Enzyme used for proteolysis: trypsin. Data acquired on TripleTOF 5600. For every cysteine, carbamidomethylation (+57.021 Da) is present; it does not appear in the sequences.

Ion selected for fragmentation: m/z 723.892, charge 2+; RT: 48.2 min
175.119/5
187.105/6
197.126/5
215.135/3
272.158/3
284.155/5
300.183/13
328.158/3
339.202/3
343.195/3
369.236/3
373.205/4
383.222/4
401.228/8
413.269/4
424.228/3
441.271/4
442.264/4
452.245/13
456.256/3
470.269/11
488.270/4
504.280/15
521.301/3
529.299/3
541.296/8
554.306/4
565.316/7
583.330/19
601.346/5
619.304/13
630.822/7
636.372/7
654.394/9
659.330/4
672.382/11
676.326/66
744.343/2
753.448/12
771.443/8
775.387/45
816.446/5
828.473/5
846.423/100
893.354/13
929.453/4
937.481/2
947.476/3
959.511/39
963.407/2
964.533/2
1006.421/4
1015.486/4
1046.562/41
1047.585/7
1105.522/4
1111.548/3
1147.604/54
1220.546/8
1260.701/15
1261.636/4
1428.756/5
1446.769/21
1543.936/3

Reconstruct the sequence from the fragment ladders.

The precursor's neutral mass is 1445.769 Da, given m/z 723.892 and charge 2+.

Series: y; read from: C-terminus; start: water plus a proton (19.018):
y1 175.119: +156.101 = R
y(n) 504.280: +329.161 = a gap, left open
y(n) 619.304: +115.024 = D
y(n) 676.326: +57.022 = G
y(n) 775.387: +99.061 = V
y(n) 846.423: +71.036 = A
y(n) 959.511: +113.088 = L/I
y(n) 1046.562: +87.051 = S
y(n) 1147.604: +101.042 = T
y(n) 1260.701: +113.097 = L/I
Subtract the last y ion from the whole peptide (MH+): 186.08 = a gap that fits W, or A + D, or E + G (order open)

b series, reading in from the N-terminus, initial value a proton (1.007):
b(n) 187.105: +186.098 = a gap that fits W, or S + V (order open)
b(n) 488.270: +301.165 = a gap, left open
b(n) 601.346: +113.076 = L/I
b(n) 672.382: +71.036 = A
b(n) 828.473: +156.091 = a gap that fits R, or G + V (order open)

Result: [186.098]LTSLAVGD[329.161]R, incomplete where a mass is shown. Each L may be isoleucine.

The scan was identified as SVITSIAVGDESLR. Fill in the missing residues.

SV weighs 186.100, for the gap of 186.098.
ESL weighs 329.159, for the gap of 329.161.
The whole peptide comes to 1445.773 Da, against 1445.769 measured.

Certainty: 99%
Fragment ions: 175.119 is y1, 187.105 is b2, 272.158 is int SIA, 373.205 is int TSIA, 383.222 is b4-H2O, 470.269 is b5-H2O, 488.270 is b5, 504.280 is y4, 601.346 is b6, 619.304 is y5, 654.394 is b7-H2O, 672.382 is b7, 676.326 is y6, 753.448 is b8-H2O, 775.387 is y7, 828.473 is b9, 846.423 is y8, 959.511 is y9, 1046.562 is y10, 1147.604 is y11, 1260.701 is y12, 1446.769 is p